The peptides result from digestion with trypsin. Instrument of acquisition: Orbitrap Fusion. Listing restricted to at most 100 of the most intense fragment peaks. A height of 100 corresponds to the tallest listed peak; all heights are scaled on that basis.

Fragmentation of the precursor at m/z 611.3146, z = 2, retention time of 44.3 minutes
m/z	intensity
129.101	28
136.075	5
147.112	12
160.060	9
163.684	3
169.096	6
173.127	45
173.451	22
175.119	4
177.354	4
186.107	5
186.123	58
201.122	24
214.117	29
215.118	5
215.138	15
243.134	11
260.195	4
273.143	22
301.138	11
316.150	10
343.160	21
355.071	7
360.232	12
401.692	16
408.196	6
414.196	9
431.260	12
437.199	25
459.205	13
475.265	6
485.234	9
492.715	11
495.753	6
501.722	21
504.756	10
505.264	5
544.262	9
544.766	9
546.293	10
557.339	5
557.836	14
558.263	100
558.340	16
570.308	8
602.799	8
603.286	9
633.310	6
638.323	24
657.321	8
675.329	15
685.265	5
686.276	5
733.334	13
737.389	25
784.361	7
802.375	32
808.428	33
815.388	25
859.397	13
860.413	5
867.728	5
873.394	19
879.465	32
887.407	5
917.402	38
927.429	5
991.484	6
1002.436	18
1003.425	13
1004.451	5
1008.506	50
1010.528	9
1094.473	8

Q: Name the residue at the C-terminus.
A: The residue is lysine (K).

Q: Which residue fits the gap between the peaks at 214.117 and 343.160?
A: The separation is 129.043, consistent with glutamate (E) at residue mass 129.043.

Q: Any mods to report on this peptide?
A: No, there is none to report.

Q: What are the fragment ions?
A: y1 +K (147.112), y3 +GR (360.232), y4 +D (475.265), y5 +Y (638.323), y6 +V (737.389), y7 +A (808.428), y8 +A (879.465), y9 +E (1008.506), y9++ (504.756), b2 +NV (214.117), b3 +E (343.160), b4 +A (414.196), b5 +A (485.234), y1-H2O (129.101), y9-NH3 (991.484), y9-H2O++ (495.753), a2 (186.123), p-NH3++ (602.799), Y immonium (136.075), b2 isotope (215.118)

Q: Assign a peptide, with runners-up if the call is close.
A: NVEAAVYDGRK
Certainty: 99%

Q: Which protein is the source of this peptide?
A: NAD(P)/FAD-dependent oxidoreductase (WMQ36_26245, A0ABV1DDK1, Enterocloster hominis), residues 217 to 227.

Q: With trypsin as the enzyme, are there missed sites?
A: It contains 1, located after R10.

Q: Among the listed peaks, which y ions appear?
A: y1, y3, y4, y5, y6, y7, y8 and y9.

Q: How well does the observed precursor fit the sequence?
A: The expected m/z is 611.3148, making the error -0.2 ppm.